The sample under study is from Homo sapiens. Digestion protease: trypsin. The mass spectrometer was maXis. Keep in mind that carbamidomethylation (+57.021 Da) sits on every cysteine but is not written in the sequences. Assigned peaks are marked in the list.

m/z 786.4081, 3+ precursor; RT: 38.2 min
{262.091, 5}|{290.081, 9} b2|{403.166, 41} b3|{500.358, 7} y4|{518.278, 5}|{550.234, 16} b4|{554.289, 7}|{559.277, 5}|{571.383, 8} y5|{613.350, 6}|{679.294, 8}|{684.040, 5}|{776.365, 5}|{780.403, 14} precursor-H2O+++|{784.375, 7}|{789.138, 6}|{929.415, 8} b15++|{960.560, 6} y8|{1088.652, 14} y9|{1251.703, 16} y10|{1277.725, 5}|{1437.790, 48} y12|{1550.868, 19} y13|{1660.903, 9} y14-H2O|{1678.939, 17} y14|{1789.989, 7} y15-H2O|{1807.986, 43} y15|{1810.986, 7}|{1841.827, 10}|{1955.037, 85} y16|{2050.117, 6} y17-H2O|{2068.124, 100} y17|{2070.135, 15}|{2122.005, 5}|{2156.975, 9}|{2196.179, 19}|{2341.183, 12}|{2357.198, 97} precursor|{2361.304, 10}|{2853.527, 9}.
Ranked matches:
  CELFEQLGEYKFQNALLVR (prob. 99%)
Monoisotopic mass: 2356.1886 Da; Error: +5.9 ppm; Cleavages seen: 11 of 18; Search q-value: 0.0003; Organism: Homo sapiens; Neutral mass: 2356.202 Da